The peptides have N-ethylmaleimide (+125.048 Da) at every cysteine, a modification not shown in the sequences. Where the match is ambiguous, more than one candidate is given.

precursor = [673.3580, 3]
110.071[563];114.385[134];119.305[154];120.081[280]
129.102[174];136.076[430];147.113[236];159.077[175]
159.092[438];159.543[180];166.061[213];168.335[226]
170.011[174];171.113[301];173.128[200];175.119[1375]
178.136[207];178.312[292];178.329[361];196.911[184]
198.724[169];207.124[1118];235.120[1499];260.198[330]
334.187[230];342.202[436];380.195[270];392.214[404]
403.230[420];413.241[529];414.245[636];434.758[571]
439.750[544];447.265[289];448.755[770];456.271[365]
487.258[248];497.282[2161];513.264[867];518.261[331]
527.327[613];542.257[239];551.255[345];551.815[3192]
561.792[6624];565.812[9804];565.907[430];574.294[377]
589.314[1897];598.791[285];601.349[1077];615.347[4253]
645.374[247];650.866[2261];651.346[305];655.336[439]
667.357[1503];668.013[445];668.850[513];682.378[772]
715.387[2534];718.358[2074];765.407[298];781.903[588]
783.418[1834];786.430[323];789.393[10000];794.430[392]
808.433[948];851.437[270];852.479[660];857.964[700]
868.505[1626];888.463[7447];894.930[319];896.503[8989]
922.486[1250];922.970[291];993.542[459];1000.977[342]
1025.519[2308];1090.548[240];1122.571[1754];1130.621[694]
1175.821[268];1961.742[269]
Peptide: WLRPETLPHVAEWVER (confident, 99%)
PTMs: none
Formula: C94H140N26O24
Calculated monoisotopic mass: 2017.0534 Da
Explained intensity: 82%
Backbone bonds with an ion: 12 of 15
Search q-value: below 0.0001
Observed mass: 2017.052 Da
Ion assignments: 110.071 is immonium H, 159.092 is immonium W, 171.113 is int(VA), 175.119 is y1, 207.124 is int(PH-CO), 235.120 is int(PH), 334.187 is int(PHV), 392.214 is b6++, 403.230 is y3, 439.750 is b7-H2O++, 448.755 is b7++, 456.271 is b3, 497.282 is b8++, 513.264 is y8++, 561.792 is y9++, 565.812 is b9++, 589.314 is y4, 615.347 is b10++, 650.866 is b11++, 667.357 is p-H2O+++, 668.850 is y11++, 682.378 is b5, 715.387 is b12++, 718.358 is y5, 765.407 is b6-H2O, 781.903 is y13++, 783.418 is b6, 789.393 is y6, 808.433 is b13++, 851.437 is y14-NH3++, 857.964 is b14++, 868.505 is a7, 888.463 is y7, 896.503 is b7, 922.486 is b15++, 993.542 is b8, 1025.519 is y8, 1122.571 is y9, 1130.621 is b9

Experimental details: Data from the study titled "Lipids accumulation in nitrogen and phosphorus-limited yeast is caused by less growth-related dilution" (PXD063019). The study covers Yarrowia lipolytica and Rhodotorula toruloides. Sample details: strain: IFO0880; material: cells; method: label-free data-dependent acquisition, Orbitrap Fusion Lumos. Proteolytic enzyme: trypsin. MS2 fragmentation method: HCD.